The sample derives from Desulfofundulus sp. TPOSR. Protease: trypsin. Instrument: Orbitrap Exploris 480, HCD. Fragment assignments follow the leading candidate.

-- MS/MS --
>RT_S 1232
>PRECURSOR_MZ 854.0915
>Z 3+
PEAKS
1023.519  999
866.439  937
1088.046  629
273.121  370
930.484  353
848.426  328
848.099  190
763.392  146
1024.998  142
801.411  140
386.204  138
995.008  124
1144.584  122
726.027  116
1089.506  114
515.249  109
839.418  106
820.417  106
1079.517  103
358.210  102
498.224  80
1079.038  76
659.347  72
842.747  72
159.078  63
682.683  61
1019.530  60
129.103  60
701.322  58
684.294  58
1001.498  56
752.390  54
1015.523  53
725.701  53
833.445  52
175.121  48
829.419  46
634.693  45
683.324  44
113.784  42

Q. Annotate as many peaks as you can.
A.
y1	175.121
y8	833.445
y10	1019.530
y13(2+)	659.347
y14(2+)	752.390
y16(2+)	866.439
y17(2+)	930.484
y18(2+)	995.008
y19(2+)	1023.519
y20(2+)	1088.046
y21(2+)	1144.584
y21(3+)	763.392
y23(3+)	820.417
b2	159.078
b3	273.121
b4	386.204
b5	515.249
b7	701.322
b8	829.419
y10-H2O	1001.498
y20-H2O(2+)	1079.038
y20-NH3(2+)	1079.517
b5-NH3	498.224
b7-NH3	684.294
a4	358.210
a8	801.411
prec-H2O(3+)	848.099
prec-NH3(3+)	848.426

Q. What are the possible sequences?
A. TGNLEGEKPMWAARGETATVANTR
Chance of being right: 99%